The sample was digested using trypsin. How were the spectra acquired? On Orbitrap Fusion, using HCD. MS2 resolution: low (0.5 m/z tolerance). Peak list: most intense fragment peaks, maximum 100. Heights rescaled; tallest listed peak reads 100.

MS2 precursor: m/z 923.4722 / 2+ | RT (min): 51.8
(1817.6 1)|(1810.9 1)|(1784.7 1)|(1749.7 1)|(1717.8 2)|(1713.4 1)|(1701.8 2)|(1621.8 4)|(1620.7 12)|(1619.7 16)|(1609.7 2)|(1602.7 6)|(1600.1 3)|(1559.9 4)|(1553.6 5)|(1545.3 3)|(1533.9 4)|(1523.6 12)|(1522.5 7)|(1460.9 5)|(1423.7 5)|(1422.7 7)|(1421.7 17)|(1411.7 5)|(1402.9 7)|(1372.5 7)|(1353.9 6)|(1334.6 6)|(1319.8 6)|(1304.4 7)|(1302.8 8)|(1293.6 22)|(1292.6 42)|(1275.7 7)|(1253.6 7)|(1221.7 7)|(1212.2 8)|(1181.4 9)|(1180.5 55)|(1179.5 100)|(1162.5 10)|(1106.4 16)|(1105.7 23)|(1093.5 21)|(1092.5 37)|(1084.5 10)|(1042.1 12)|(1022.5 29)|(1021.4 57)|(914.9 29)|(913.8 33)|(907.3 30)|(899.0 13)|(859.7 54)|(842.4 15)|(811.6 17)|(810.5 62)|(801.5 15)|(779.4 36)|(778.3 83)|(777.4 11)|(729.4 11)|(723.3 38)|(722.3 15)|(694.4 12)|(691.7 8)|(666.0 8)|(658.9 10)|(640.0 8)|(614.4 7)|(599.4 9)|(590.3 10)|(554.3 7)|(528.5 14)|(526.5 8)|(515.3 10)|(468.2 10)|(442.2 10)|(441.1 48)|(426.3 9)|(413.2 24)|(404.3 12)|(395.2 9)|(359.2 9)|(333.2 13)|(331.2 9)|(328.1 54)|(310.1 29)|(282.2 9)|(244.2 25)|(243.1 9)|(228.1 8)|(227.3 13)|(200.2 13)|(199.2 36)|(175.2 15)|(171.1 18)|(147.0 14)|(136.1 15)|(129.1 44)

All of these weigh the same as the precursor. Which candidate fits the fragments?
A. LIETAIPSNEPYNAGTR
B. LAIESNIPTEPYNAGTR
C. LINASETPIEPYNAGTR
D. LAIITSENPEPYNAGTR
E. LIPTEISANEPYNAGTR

LIPTEISANEPYNAGTR, choice E. Matching the b and y ions to the spectrum gives 11 for A, 6 for B, 9 for C, 8 for D and 16 for E.

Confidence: almost certain, 99%
Fragment annotation: 136.1 [imm(Y)]; 175.2 [y1]; 199.2 [a2]; 227.3 [b2]; 333.2 [y3]; 404.3 [y4]; 554.3 [b5]; 590.3 [y11^2+]; 778.3 [y7]; 779.4 [y7 isotope]; 801.5 [y15-18^2+]; 810.5 [y15^2+]; 907.3 [y8]; 1021.4 [y9]; 1022.5 [y9 isotope]; 1092.5 [y10]; 1093.5 [y10 isotope]; 1162.5 [y11-17]; 1179.5 [y11]; 1180.5 [y11 isotope]; 1275.7 [y12-17]; 1292.6 [y12]; 1293.6 [y12 isotope]; 1421.7 [y13]; 1422.7 [y13 isotope]; 1553.6 [b15-17]; 1602.7 [y15-17]; 1619.7 [y15]; 1620.7 [y15 isotope]